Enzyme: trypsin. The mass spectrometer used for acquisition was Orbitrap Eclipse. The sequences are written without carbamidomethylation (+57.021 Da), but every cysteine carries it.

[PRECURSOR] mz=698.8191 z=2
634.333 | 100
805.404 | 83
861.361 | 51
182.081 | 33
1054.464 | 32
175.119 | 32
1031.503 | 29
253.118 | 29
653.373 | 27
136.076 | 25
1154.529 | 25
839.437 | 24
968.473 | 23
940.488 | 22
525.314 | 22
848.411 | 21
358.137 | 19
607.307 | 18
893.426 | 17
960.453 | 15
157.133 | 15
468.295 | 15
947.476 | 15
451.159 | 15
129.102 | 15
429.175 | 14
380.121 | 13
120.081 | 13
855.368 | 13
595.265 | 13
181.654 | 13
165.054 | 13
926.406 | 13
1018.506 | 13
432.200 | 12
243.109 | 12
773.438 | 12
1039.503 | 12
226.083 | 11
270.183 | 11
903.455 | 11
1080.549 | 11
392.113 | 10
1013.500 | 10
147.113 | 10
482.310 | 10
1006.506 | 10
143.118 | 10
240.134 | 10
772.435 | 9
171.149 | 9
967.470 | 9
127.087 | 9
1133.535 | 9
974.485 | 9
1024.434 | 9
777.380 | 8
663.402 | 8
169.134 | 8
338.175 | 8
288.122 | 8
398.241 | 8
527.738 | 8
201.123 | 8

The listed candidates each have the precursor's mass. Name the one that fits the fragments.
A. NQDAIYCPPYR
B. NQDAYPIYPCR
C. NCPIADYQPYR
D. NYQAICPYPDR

B, sequence NQDAYPIYPCR. The number of matched b and y ions is 8 for A, 10 for B, 1 for C and 1 for D.

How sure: confident
Interpreted peaks:
- 805.404: y6+
- 175.119: y1+
- 136.076: imm(Y)
- 1154.529: y9+
- 968.473: y7+
- 358.137: b3+
- 429.175: b4+
- 595.265: y4+
- 432.200: y3+
- 243.109: b2+
- 1039.503: y8+
- 226.083: b2-NH3+